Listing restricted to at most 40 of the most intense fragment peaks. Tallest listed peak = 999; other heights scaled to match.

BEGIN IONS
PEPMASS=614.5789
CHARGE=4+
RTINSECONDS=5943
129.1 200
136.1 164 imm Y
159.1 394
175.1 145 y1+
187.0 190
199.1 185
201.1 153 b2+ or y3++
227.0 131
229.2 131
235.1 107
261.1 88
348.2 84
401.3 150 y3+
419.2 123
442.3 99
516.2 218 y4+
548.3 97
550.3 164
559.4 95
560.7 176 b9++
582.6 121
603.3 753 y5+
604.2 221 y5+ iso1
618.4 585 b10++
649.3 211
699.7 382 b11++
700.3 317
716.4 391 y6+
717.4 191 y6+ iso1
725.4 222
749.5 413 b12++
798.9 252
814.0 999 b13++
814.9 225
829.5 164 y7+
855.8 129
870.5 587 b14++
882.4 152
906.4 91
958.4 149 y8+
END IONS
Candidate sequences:
1. EAHRRELIDDYVELISDLIR (99%)
PTMs: none
Monoisotopic mass: 2454.2867 Da
Mass error: -0.1 ppm
Intensity explained: 61%
Bond coverage: 10 of 19
Observed mass: 2454.286 Da
Order not fixed by the main ion series: E1-D9

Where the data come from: Proteins were digested with trypsin. Instrument: Orbitrap Fusion, HCD. The fragment scans are low resolution (about ±0.5 m/z).